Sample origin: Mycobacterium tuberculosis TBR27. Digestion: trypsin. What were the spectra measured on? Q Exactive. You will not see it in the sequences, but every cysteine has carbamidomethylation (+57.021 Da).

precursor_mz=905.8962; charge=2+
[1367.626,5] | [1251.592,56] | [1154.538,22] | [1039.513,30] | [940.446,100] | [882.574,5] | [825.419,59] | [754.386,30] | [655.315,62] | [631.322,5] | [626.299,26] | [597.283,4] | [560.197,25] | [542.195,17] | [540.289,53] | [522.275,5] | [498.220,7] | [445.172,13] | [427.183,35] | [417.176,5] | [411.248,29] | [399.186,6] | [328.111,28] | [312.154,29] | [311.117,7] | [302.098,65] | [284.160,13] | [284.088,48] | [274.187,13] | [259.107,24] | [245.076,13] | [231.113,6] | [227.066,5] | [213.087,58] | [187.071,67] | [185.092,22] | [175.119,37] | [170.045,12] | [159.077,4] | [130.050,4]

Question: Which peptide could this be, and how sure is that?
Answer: [-17.0265]-QFGEDPDVDAVDEHVR
Estimated confidence: near certain, 99%

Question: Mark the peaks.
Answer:
  159.08 GE-CO internal
  175.12 y1
  185.09 DP-CO internal
  187.07 GE internal
  213.09 DP internal
  227.07 ED-H2O internal
  231.11 a2
  245.08 ED internal
  259.11 b2
  274.19 y2
  284.09 GED-H2O internal
  302.10 GED internal
  312.15 PDV internal
  328.11 DPD internal
  411.25 y3
  417.18 a4
  427.18 DPDV internal
  445.17 b4
  498.22 PDVDA internal
  522.28 y4-H2O
  540.29 y4
  560.20 b5
  597.28 PDVDAV internal
  626.30 y11^2
  655.32 y5
  754.39 y6
  825.42 y7
  940.45 y8
  1039.51 y9
  1154.54 y10
  1251.59 y11

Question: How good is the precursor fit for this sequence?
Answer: Taking 905.8976 as the calculated m/z, the error equals -1.5 ppm.

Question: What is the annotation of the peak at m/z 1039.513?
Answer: The peak at m/z 1039.513 is the ion y9, which here means the last 9 residues (VDAVDEHVR), charge 1+.

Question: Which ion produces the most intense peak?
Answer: The peak at m/z 940.446 is assigned to y8, which represents the last 8 residues (DAVDEHVR), charge 1+.